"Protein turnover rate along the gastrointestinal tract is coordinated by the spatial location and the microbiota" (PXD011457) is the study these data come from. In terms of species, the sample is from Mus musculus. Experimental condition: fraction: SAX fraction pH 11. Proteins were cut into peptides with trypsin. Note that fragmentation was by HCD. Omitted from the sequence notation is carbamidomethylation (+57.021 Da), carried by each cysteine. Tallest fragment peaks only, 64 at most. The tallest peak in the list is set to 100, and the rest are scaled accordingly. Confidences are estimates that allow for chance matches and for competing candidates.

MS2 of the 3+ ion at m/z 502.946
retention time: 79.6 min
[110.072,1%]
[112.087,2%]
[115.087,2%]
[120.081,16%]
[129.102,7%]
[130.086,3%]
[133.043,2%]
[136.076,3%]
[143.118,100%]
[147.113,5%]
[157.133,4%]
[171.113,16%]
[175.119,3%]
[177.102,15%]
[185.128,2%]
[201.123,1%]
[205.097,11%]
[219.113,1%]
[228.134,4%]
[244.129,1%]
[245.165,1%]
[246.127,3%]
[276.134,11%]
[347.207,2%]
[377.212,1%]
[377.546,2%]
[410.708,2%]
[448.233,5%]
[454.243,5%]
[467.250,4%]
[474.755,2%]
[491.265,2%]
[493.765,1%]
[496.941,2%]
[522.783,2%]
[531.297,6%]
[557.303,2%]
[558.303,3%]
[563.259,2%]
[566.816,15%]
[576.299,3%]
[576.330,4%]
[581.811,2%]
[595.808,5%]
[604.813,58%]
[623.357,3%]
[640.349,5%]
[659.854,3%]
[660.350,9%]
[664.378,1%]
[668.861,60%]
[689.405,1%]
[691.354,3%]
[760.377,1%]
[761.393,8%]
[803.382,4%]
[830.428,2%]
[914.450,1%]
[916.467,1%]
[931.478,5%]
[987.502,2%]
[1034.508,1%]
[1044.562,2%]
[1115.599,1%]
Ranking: {"GIGFAITRDLCRK": "99%"}
Modified residues: only the fixed ones | Elemental formula: C65H111N21O18S | Calculated monoisotopic mass: 1505.8137 Da | Explained intensity: 71% | Measured neutral mass: 1505.816 Da | Order not shown by the fragments: G1-I2, T7-R8, L10-R12
Annotated peaks: 147.11 y1 +K, 576.33 y4 +LCR, 691.35 y5 +D, 474.76 y7^2 +TR, 531.30 y8^2 +I, 566.82 y9^2 +A, 640.35 y10^2 +F, 668.86 y11^2 +G, 171.11 b2 +GI, 228.13 b3 +G, 129.10 y1-18, 130.09 y1-17, 830.43 y6-17, 931.48 y7-17, 1044.56 y8-17, 522.78 y8-17^2, 1115.60 y9-17, 558.30 y9-17^2, 659.85 y11-18^2, 660.35 y11-17^2, 143.12 a2, 496.94 precursor-18^3, 157.13 int(AI-28), 177.10 int(GF-28), 185.13 int(AI), 205.10 int(GF), 219.11 int(FA), 276.13 int(GFA), 112.09 R-17 immonium, 120.08 F immonium, 133.04 C(cam) immonium